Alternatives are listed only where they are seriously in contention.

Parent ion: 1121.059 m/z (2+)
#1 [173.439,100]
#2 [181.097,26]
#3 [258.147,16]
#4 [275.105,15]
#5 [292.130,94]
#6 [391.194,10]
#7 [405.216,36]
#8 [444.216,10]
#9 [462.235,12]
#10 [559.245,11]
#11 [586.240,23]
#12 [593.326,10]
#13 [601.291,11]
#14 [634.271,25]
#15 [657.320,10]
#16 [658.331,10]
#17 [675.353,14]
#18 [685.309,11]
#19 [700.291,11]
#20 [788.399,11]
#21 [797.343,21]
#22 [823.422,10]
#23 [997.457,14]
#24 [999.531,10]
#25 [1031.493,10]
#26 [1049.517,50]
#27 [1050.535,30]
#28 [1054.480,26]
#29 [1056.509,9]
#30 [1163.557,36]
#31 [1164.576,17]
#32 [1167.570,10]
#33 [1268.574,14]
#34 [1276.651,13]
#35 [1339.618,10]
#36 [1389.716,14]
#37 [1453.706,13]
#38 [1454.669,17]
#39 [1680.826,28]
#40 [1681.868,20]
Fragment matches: 1054.480 y9, 634.271 y5, 797.343 y6, 258.147 y2-18, 675.353 b6, 997.457 y8, 1453.706 y13, 462.235 b4, 559.245 b5-17, 1167.570 y10, 658.331 b6-17, 1339.618 y12, 444.216 b4-18, 391.194 y3
Top candidate: FGKENVINATIGSLYNEDEK [fairly high, 90%]
Modifications: none
Molecular formula: C98H153N25O35
Calculated monoisotopic mass: 2240.0961 Da
Intensity explained: 24%
Backbone bonds with an ion: 10 of 19
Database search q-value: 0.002
Protein: Aminotransferase (HMPREF0397_0747, D5RC12)
Protein positions: 29-48
Species: Fusobacterium nucleatum
Measured neutral mass: 2240.103 Da
Order not shown by the fragments: F1-E4, N5-V6, A9-T10, S13-L14, N16-E17, D18-K20

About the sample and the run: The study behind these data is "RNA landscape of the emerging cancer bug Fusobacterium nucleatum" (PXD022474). The sample was obtained from Fusobacterium nucleatum subsp. nucleatum ATCC 23726. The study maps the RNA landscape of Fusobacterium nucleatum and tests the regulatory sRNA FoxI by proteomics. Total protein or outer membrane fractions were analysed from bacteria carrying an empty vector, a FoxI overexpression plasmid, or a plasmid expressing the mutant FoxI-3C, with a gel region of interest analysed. Experimental condition: strain: ATCC 23726. The digestion used trypsin. Precursors were fragmented using HCD; instrument: Orbitrap Fusion.